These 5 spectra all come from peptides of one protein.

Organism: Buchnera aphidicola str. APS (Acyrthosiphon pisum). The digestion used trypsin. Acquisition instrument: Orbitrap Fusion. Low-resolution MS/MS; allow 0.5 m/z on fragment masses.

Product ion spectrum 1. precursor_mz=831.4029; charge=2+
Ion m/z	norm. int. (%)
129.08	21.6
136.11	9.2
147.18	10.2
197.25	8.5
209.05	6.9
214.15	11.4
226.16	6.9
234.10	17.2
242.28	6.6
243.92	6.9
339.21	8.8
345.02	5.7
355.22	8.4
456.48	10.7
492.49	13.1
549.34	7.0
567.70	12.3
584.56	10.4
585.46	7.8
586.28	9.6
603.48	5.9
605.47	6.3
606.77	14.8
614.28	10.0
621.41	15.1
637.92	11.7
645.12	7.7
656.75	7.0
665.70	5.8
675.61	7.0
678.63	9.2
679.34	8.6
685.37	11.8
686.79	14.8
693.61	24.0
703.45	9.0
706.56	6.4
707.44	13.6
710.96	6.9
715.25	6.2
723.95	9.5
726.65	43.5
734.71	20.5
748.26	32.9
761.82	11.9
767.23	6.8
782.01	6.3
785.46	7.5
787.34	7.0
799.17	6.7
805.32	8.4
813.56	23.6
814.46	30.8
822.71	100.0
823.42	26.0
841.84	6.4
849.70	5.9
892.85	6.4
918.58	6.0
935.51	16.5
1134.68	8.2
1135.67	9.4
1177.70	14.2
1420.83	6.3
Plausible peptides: {"QLNENKNSIEEESK": "99%"}
Peaks accounted for:
ion	m/z
prec-H2O(2+)	822.71
a(7)	813.56
y(8)	935.51
y(5)	621.41
y(10)	1177.70
y(4)	492.49
a(2)	214.15
y(1)	147.18
b(3)-NH3	339.21
y(12)(2+)	710.96
b(2)	242.28
y(12)	1420.83
y(8)-NH3	918.58
y(5)-H2O	603.48

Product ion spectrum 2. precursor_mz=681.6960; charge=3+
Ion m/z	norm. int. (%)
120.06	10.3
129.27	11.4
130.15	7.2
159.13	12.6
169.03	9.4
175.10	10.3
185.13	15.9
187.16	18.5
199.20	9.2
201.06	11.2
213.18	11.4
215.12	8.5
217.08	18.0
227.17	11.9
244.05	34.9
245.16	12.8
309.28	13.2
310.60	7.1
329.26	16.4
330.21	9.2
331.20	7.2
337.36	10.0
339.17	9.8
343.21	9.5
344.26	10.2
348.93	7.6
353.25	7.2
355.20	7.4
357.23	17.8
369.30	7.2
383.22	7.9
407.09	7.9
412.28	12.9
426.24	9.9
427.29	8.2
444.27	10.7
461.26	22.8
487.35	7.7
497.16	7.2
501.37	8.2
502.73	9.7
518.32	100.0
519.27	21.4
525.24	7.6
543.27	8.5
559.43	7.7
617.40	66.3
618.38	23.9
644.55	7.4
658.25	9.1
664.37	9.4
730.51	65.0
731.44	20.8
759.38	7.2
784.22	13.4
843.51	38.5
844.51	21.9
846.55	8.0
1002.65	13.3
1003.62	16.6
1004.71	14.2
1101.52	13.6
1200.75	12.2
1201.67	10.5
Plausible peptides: {"DAGLSVTDINDVILVGGQTR": "99%"}
Peaks accounted for:
ion	m/z
y(5)	518.32
y(6)	617.40
y(7)	730.51
y(8)	843.51
b(3)	244.05
y(6)+i	618.38
y(4)	461.26
y(8)+i	844.51
y(5)+i	519.27
b(2)	187.16
b(4)	357.23
a(4)	329.26
b(11)	1101.52
y(6)(2+)	309.28
a(2)	159.13
b(12)	1200.75
b(5)	444.27
b(12)+i	1201.67
y(1)	175.10
b(5)-H2O	426.24
b(4)-H2O	339.17
b(2)-H2O	169.03
b(6)	543.27
b(6)-H2O	525.24
b(7)	644.55
b(8)	759.38

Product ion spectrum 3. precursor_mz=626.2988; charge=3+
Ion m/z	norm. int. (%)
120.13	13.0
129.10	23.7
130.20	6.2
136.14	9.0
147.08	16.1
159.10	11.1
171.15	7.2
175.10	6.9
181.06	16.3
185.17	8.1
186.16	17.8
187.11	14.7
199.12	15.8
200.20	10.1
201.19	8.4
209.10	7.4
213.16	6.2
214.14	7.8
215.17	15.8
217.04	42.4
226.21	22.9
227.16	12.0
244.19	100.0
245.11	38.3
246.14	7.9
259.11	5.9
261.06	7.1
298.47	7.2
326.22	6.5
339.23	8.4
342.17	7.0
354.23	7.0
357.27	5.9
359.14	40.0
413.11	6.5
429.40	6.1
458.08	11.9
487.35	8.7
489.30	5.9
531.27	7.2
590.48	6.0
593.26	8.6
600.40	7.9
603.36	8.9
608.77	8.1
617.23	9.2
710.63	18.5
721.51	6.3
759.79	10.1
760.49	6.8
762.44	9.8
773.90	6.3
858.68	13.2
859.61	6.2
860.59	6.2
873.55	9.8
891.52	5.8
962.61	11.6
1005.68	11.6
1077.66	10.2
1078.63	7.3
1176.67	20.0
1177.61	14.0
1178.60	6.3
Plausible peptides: {"DENVVDAEFEEIKDPK": "99%"}
Peaks accounted for:
ion	m/z
y(2)	244.19
a(2)	217.04
y(3) or b(3)	359.14
y(1)-H2O	129.10
y(2)-H2O	226.21
y(12)(2+)	710.63
y(1)	147.08
y(7)	858.68
imm F	120.13
b(4)	458.08
y(8)	1005.68
b(13)(2+) or y(13)(2+)	759.79
y(10)(2+)	603.36
y(4)	487.35
y(5)	600.40
y(7)+i	859.61

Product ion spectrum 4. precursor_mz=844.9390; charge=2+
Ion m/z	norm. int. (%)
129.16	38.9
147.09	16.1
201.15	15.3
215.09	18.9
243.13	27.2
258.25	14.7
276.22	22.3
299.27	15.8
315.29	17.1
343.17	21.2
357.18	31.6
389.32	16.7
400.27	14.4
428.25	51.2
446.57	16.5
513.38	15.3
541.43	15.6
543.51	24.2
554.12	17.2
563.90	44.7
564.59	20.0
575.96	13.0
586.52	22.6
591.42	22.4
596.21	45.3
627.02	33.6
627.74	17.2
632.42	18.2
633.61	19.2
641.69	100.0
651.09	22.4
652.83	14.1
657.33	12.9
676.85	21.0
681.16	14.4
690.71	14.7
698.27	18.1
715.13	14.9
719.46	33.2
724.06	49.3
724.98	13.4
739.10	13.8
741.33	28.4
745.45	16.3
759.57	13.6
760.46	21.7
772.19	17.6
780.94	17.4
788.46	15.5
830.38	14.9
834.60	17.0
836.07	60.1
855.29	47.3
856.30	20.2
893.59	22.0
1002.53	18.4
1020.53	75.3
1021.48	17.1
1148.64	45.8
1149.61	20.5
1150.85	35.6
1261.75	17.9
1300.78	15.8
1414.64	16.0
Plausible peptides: {"LENALKGEDKSDIEK": "99%"}
Peaks accounted for:
ion	m/z
y(9)	1020.53
prec-H2O(2+)	836.07
b(4)	428.25
y(13)(2+)	724.06
y(10)	1148.64
y(1)-H2O	129.16
y(6)	719.46
b(3)	357.18
b(2)	243.13
y(5)	591.42
b(12)(2+)	651.09
y(2)	276.22
y(10)+i	1149.61
a(2)	215.09
y(9)-H2O	1002.53
y(11)	1261.75
y(9)+i	1021.48
y(7)	834.60
y(3)	389.32
y(1)	147.09
b(12)	1300.78
b(5)	541.43
y(14)(2+)	788.46
a(5)	513.38
y(2)-H2O	258.25
a(4)	400.27

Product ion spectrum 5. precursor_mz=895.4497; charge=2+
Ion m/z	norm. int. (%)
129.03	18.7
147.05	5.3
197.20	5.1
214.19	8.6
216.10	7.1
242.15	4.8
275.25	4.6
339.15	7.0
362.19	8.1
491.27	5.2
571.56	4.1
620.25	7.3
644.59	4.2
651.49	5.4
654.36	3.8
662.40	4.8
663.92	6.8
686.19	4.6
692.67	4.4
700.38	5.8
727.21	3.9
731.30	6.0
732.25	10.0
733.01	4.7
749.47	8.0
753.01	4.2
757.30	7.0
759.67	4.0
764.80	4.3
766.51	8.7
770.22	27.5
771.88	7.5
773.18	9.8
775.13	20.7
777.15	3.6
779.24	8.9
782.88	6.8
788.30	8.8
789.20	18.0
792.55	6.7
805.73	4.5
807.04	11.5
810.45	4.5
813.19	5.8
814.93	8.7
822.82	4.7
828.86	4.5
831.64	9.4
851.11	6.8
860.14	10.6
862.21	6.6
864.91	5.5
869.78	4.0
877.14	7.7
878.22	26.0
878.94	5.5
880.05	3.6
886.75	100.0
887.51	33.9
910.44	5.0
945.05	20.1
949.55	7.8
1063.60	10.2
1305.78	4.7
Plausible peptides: {"QLNENKNSIEEESKK": "99%"}
Peaks accounted for:
ion	m/z
prec-H2O(2+)	886.75
y(13)(2+)	775.13
y(9)	1063.60
y(14)(2+)	831.64
a(2)	214.19
y(3)	362.19
y(6)	749.47
y(8)	949.55
y(5)	620.25
b(3)-NH3	339.15
y(1)	147.05
y(4)	491.27
b(8)-H2O	910.44
b(2)	242.15
y(11)	1305.78
y(2)	275.25

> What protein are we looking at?
Chaperone protein DnaK (dnaK, O32464).

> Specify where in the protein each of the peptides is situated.
DAGLSVTDINDVILVGGQTR (326-345), QLNENKNSIEEESK (549-562), QLNENKNSIEEESKK (549-563), LENALKGEDKSDIEK (572-586), DENVVDAEFEEIKDPK (621-636).

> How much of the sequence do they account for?
66 of 637 residues; coverage 10%.